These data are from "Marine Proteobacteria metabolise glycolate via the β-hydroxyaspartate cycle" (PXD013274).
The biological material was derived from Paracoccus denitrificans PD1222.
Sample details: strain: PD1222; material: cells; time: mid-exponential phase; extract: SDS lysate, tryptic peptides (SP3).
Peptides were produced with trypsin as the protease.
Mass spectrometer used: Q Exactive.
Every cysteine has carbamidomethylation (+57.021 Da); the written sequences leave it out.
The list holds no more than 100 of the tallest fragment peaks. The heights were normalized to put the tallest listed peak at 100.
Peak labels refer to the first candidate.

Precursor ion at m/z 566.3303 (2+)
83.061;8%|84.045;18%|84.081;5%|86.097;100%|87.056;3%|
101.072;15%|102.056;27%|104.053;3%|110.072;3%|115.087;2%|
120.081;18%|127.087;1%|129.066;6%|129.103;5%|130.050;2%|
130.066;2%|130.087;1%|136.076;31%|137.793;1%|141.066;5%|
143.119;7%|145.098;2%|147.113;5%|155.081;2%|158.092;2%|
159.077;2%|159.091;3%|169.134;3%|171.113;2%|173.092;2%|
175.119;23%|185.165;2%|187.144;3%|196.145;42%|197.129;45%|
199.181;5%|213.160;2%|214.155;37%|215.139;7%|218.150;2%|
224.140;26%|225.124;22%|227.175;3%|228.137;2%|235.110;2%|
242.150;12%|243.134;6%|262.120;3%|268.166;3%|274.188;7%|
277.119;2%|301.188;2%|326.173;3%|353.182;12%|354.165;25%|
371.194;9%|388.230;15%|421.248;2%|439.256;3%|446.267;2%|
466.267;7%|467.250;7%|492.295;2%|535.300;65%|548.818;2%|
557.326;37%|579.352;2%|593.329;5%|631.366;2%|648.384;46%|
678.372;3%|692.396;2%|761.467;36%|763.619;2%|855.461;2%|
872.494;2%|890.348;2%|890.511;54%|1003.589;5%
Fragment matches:
84.045 imm E-18
86.097 imm L/I
87.056 imm N
101.072 a1
102.056 imm E
120.081 imm F
158.092 y1-17
175.119 y1
199.181 LL-28 internal
214.155 a2
215.139 LE-28 internal
224.140 b2-18
225.124 b2-17
227.175 LL internal
242.150 b2
243.134 LE internal
262.120 FN internal
274.188 y2
353.182 b3-18
354.165 b3-17
371.194 b3
388.230 y3
466.267 b4-18
467.250 b4-17
535.300 y4
557.326 precursor-18^2
579.352 b5-18
648.384 y5
761.467 y6
872.494 y7-18
890.511 y7
1003.589 y8
Proposed sequence: QLELLFNVR
Confidence: 99%
Modifications: none
Calculated mass: 1130.6448 Da
Precursor mass error: +1.1 ppm
Intensity explained: 73%
Bonds covered: 8 of 8
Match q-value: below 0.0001
Source protein: Cobyrinic acid a,c-diamide synthase (Pden_5035, A1BC51)
Location: 39-47
Order taken from the database: none